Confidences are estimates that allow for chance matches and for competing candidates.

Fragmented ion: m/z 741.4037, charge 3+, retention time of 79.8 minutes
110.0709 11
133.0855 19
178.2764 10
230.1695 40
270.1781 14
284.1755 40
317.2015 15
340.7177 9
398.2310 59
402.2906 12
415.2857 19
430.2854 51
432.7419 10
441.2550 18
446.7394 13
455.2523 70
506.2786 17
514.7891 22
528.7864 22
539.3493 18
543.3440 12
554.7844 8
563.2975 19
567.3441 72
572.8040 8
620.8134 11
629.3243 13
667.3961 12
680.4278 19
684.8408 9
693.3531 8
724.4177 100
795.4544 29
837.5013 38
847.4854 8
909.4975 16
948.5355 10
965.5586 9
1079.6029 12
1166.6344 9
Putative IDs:
* [+229.1629]-SLHLDNFSNQIGK[+229.1629]QY (prob. 99%)
Molecular formula: C94[13C]8H158N24[15N]2O29
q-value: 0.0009
Precursor neutral mass: 2221.189 Da
Termini: one end was not made by the enzyme
Stretches of unproven order: K13-Y15
Peaks accounted for:
110.0709 11 Imm-H
133.0855 19 none
178.2764 10 none
230.1695 40 tag ion
270.1781 14 none
284.1755 40 b3++
317.2015 15 b1
340.7177 9 b4++
398.2310 59 b5++
402.2906 12 a2
415.2857 19 GK[+229.1629] internal
430.2854 51 b2
432.7419 10 none
441.2550 18 none
446.7394 13 b6-NH3++
455.2523 70 b6++
506.2786 17 none
514.7891 22 none
528.7864 22 b7++
539.3493 18 a3
543.3440 12 GK[+229.1629]Q internal
554.7844 8 none
563.2975 19 b8-H2O++
567.3441 72 b3
572.8040 8 none
620.8134 11 b9-NH3++
629.3243 13 b9++
667.3961 12 y3
680.4278 19 b4
684.8408 9 b10-NH3++
693.3531 8 b10++
724.4177 100 y4
795.4544 29 b5
837.5013 38 y5
847.4854 8 none
909.4975 16 b6
948.5355 10 y6-NH3
965.5586 9 y6
1079.6029 12 y7
1166.6344 9 y8

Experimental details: The study's record names Canis lupus familiaris and Angiostrongylus vasorum. Sample details: material: plasma (citrate); health: healthy; tmt channels: Angiostrongylus vasorum ESP-treated and PBS control, 5 dogs each; extract: post-polymer N-terminal peptides (TAILS). The protease used was trypsin. MS/MS on Orbitrap Fusion Lumos, fragmentation by HCD.